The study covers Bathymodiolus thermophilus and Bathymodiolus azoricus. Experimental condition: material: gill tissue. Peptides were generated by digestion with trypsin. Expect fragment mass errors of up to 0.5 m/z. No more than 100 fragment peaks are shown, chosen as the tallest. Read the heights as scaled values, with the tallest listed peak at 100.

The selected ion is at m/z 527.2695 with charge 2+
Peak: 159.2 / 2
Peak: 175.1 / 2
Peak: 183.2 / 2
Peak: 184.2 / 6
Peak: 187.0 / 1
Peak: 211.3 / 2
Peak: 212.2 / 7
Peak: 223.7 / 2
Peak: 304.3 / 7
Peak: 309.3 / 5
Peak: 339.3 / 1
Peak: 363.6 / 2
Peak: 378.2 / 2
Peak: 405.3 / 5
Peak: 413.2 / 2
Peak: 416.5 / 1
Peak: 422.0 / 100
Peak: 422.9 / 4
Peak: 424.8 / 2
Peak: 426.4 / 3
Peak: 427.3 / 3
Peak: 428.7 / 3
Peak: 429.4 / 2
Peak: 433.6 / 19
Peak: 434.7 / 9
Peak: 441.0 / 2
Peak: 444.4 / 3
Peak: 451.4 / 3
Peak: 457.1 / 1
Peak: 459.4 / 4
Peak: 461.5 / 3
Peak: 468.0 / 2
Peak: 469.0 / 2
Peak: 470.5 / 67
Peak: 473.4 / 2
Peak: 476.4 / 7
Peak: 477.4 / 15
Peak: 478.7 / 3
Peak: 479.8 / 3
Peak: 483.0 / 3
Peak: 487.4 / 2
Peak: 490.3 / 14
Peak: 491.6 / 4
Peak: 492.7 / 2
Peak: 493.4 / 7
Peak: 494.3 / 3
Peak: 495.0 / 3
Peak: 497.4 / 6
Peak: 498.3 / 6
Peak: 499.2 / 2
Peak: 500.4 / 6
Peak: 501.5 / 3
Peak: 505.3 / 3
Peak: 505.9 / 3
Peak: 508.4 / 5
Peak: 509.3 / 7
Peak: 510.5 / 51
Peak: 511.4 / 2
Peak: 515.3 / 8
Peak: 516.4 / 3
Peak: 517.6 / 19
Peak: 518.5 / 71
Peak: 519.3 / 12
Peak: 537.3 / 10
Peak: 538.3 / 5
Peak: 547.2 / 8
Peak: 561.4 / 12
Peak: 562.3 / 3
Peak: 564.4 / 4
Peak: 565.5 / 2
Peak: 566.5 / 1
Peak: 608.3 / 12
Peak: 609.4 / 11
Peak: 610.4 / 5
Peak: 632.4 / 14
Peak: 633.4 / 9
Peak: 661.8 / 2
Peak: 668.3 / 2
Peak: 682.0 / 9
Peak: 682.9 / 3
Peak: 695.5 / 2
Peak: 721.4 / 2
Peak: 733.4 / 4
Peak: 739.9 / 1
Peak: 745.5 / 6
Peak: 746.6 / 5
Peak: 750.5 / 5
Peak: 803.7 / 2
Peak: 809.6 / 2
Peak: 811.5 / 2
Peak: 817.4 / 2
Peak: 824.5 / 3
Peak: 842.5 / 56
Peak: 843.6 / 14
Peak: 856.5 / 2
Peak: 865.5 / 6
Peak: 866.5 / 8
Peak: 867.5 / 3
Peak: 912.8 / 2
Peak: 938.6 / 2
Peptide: NPPLAAGEER (confidence 99%)
PTMs: none
Molecular formula: C44H72N14O16
Intensity explained: 53%
Residues the ladder does not order: G7-E8, E9-R10
Peak assignments:
422.0 → y8^2
518.5 → prec-H2O^2
470.5 → y9^2
842.5 → y8
843.6 → y8+i
490.3 → y4
632.4 → y6
561.4 → y5
493.4 → b5
476.4 → b5-NH3
304.3 → y2
212.2 → b2
745.5 → y7
184.2 → a2
405.3 → b4-NH3
309.3 → b3
750.5 → b8
564.4 → b6
733.4 → b8-NH3
562.3 → y5+i
494.3 → b5+i
824.5 → y8-H2O
565.5 → b6+i